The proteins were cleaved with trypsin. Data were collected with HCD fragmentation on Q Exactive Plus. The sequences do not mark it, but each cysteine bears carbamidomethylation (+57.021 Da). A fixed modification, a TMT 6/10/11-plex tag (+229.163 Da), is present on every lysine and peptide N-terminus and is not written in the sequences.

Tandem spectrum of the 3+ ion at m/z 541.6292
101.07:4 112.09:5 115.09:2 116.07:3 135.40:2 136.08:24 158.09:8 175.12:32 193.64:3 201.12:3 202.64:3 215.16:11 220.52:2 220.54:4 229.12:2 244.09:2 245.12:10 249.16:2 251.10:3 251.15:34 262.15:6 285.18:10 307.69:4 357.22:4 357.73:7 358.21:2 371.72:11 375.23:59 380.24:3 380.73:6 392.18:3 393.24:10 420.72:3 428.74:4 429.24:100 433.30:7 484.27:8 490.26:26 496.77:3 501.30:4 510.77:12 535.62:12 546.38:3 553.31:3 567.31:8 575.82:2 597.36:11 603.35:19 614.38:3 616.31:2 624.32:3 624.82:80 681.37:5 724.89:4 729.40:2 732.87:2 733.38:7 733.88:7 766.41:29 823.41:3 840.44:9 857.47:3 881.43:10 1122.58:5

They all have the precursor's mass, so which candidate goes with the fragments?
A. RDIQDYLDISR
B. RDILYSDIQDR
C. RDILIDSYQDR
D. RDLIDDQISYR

A, peptide RDIQDYLDISR. Count the b and y ions that match: 21 for A, 9 for B, 9 for C and 8 for D.

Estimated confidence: near certain
Peaks accounted for: 101.07 is immonium Q | 112.09 is immonium R-NH3 | 136.08 is immonium Y | 158.09 is y1-NH3 | 175.12 is y1 | 193.64 is b1^2 | 201.12 is int(IS) | 229.12 is int(DI) | 244.09 is int(QD) | 245.12 is y2-NH3 | 251.15 is b2^2 | 262.15 is y2 | 307.69 is b3^2 | 357.22 is y3-H2O | 358.21 is y3-NH3 | 371.72 is b4^2 | 375.23 is y3 | 392.18 is int(DYL) | 420.72 is b5-NH3^2 | 429.24 is b5^2 | 484.27 is b2-NH3 | 490.26 is y4 | 501.30 is b2 | 510.77 is b6^2 | 535.62 is prec-H2O^3 | 567.31 is b7^2 | 597.36 is b3-NH3 | 603.35 is y5 | 614.38 is b3 | 616.31 is b8-NH3^2 | 624.82 is b8^2 | 681.37 is b9^2 | 724.89 is b10^2 | 766.41 is y6 | 840.44 is b5-NH3 | 857.47 is b5 | 881.43 is y7 | 1122.58 is y9